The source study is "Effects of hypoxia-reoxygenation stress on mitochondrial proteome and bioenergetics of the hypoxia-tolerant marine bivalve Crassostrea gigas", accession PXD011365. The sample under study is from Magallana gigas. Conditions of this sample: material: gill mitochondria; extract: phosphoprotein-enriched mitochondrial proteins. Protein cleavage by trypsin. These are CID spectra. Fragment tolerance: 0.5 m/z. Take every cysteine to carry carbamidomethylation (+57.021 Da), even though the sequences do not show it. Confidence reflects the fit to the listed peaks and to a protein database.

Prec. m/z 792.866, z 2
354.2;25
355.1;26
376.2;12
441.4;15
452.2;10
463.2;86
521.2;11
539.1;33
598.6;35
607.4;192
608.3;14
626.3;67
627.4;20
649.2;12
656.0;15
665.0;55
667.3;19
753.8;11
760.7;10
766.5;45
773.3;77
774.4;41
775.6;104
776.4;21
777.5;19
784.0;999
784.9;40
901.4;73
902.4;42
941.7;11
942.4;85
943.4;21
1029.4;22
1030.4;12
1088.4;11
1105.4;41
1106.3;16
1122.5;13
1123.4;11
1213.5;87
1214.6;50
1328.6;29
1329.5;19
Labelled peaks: 463.2 = y4, 626.3 = y5, 773.3 = y6, 901.4 = y7, 1029.4 = y8, 1213.5 = y10, 607.4 = y10 2+, 1328.6 = y11, 665.0 = y11 2+, 354.2 = b3-H2O, 355.1 = b3-NH3, 539.1 = b5-NH3, 942.4 = b8-NH3, 1105.4 = b9-NH3, 784.0 = prec-H2O 2+, 627.4 = y5 isotope, 774.4 = y6 isotope, 902.4 = y7 isotope, 943.4 = b8-NH3 isotope, 1030.4 = y8 isotope, 1106.3 = b9-NH3 isotope, 1214.6 = y10 isotope, 1329.5 = y11 isotope
Sequences that fit: {"QQDPSQQFYSTQK": "99%"}
PTMs: none | Share of listed intensity explained: 83% | Cleavages seen: 7 of 12 | Order not fixed by the main ion series: P4-S5, S10-K13